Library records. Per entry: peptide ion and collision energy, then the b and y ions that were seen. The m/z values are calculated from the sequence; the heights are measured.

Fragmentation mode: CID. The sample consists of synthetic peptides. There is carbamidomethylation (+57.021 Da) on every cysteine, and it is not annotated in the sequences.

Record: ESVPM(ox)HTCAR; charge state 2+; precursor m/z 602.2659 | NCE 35
1029.413; 2% (b9)
888.381; 29% (y7)
798.345; 1% (b7)
791.329; 2% (y6)
697.297; 1% (b6)
644.293; 9% (y5)
560.238; 2% (b5)
537.745; 9% (y9^2+)
507.234; 6% (y4)
494.229; 10% (y8^2+)
444.694; 100% (y7^2+)
413.203; 14% (b4)
406.187; 4% (y3)
322.650; 2% (y5^2+)
246.156; 1% (y2)

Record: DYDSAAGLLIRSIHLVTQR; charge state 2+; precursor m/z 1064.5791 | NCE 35
1954.039; 3% (b18)
1724.933; 2% (b16)
1625.865; 2% (b15)
1512.781; 2% (b14)
1375.722; 4% (b13)
1262.638; 1% (b12)
1175.605; 3% (b11)
1019.504; 2% (b10)
1007.066; 83% (y18^2+)
977.523; 3% (b18^2+)
953.553; 8% (y8)
925.534; 5% (y17^2+)
913.494; 1% (b17^2+)
906.420; 1% (b9)
868.021; 100% (y16^2+)
866.521; 2% (y7)
862.970; 2% (b16^2+)
824.504; 2% (y15^2+)
813.436; 3% (b15^2+)
793.336; 1% (b8)
788.986; 2% (y14^2+)
756.894; 3% (b14^2+)
753.437; 6% (y6)
724.957; 1% (y12^2+)
616.378; 2% (y5)
503.294; 1% (y4)

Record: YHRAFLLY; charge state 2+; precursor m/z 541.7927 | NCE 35
901.504; 16% (b7)
788.420; 27% (b6)
782.456; 10% (y6)
675.336; 29% (b5)
528.268; 4% (b4)
460.261; 6% (y7^2+)
457.231; 4% (b3)
451.256; 100% (b7^2+)
408.249; 2% (y3)
394.714; 24% (b6^2+)
338.172; 4% (b5^2+)
301.130; 7% (b2)
295.165; 11% (y2)
182.081; 13% (y1)

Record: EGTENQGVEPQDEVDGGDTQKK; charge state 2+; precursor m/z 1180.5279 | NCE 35
1856.742; 5% (b18)
1701.793; 14% (y16)
1684.693; 3% (b16)
1644.771; 4% (y15)
1627.672; 19% (b15)
1545.703; 28% (y14)
1512.645; 3% (b14)
1416.660; 100% (y13)
1413.576; 2% (b13)
1319.607; 2% (y12)
1284.534; 11% (b12)
1191.549; 5% (y11)
1116.007; 15% (y21^2+)
1107.475; 3% (b21^2+)
1087.496; 6% (y20^2+)
1076.522; 39% (y10)
1036.972; 2% (y19^2+)
972.451; 14% (y18^2+)
947.479; 9% (y9)
944.396; 12% (b9)
851.400; 2% (y16^2+)
848.411; 19% (y8)
815.353; 3% (b8)
733.384; 64% (y7)
716.285; 3% (b7)
708.834; 2% (y13^2+)
676.362; 2% (y6)
659.263; 2% (b6)
619.341; 2% (y5)
504.314; 15% (y4)

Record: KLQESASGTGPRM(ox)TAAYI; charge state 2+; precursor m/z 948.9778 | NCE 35
1527.711; 11% (y15)
1398.668; 21% (y14)
1311.636; 11% (y13)
1240.599; 21% (y12)
1153.567; 16% (y11)
1096.546; 5% (y10)
995.498; 21% (y9)
938.476; 5% (y8)
902.458; 16% (b9)
884.930; 21% (y17^2+)
883.431; 100% (b17^2+)
828.388; 5% (y16^2+)
801.899; 68% (b16^2+)
766.380; 21% (b15^2+)
744.389; 11% (b7)
730.862; 11% (b14^2+)
657.357; 11% (b6)